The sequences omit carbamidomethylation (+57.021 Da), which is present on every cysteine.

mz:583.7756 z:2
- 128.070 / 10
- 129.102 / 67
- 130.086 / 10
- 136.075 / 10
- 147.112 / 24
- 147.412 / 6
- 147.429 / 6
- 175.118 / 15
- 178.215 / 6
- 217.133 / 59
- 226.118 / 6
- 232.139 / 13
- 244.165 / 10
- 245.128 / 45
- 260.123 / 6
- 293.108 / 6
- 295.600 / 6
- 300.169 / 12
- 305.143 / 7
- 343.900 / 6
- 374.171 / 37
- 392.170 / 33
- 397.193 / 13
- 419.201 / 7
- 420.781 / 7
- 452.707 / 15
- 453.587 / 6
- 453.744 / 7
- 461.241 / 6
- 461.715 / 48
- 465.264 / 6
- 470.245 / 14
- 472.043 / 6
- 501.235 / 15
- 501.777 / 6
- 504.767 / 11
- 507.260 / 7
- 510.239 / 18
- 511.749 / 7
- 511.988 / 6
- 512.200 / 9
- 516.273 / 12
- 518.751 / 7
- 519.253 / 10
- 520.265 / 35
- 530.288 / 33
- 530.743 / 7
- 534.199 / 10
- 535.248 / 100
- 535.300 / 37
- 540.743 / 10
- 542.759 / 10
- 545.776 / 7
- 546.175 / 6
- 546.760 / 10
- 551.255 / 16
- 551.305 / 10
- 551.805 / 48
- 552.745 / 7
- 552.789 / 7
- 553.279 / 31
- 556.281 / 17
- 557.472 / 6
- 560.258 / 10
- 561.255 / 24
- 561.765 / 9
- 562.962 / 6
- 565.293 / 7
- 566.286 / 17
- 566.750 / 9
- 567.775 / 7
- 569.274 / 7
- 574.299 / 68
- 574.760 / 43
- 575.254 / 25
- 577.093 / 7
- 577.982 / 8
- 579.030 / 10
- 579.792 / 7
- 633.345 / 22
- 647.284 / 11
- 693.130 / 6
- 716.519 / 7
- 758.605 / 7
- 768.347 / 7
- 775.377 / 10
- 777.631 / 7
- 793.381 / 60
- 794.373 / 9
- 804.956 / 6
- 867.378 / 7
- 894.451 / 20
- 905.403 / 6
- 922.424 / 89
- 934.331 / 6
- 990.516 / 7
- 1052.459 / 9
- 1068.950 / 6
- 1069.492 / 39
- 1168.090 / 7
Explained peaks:
175.118  y1
232.139  y2
392.170  y3
520.265  y4
633.345  y5
793.381  y6
397.193  y6^2
922.424  y7
461.715  y7^2
1069.492  y8
535.248  y8^2
245.128  b2
374.171  b3
534.199  b4
647.284  b5
775.377  b6
905.403  y7-NH3
452.707  y7-H2O^2
1052.459  y8-NH3
217.133  a2
575.254  p-NH3^2
Peptide call: PFECLKCGR [firm, 99%]
Modifications: only the fixed ones | Formula: C49H79N15O14S2 | Precursor mass error: -0.5 ppm | Explained intensity: 42% | Order taken from the database: none

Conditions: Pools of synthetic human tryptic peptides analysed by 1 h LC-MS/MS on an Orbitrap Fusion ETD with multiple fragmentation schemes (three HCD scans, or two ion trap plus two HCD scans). Conditions of this sample: run type: standard. Note that fragmentation was by HCD. Material: synthetic peptides.